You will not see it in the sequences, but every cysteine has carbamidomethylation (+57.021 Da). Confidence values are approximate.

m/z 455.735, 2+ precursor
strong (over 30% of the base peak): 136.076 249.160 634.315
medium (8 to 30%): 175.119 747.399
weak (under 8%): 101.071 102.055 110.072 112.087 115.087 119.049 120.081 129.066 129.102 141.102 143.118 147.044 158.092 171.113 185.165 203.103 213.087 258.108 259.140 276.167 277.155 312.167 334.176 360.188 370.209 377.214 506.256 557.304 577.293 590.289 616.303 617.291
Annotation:
m/z 175.12: y1
m/z 276.17: y2
m/z 377.21: y3
m/z 506.26: y4
m/z 577.29: y5
m/z 634.32: y6
m/z 747.40: y7
m/z 277.16: b2
m/z 334.18: b3
m/z 158.09: y1-NH3
m/z 360.19: y3-NH3
m/z 616.30: y6-H2O
m/z 617.29: b6-H2O
m/z 249.16: a2
m/z 101.07: internal GA-CO
m/z 129.07: internal GA
m/z 143.12: internal LG-CO
m/z 171.11: internal LG
m/z 203.10: internal TT
m/z 258.11: internal GAE
m/z 102.06: immonium E
m/z 112.09: immonium R-NH3
m/z 136.08: immonium Y
ID: YLGAETTR - near certain, 99%
Modified residues: none | Monoisotopic mass: 909.4556 Da | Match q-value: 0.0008 | Taxon: Synechococcus elongatus | Termini: one end was not made by the enzyme

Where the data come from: In terms of species, the sample is from Synechococcus elongatus PCC 7942 = FACHB-805. The study examines how thylakoid membranes and photosynthetic complexes are formed in the cyanobacterium Synechococcus elongatus PCC 7942. Thylakoid biogenesis was modulated by light: cultures were grown 14 days under growth light or high light, then the high-light culture was moved to low light for 5 days. Thylakoid membrane proteomes were compared across these stages by label-free quantification. Recorded for this sample: strain: PCC 7942; material: isolated thylakoid membranes; genotype: wild type; medium: BG11; treatment: growth light (40 µmol photons m-2 s-1); time: 14 days. Protease used: trypsin. The instrument was Q Exactive.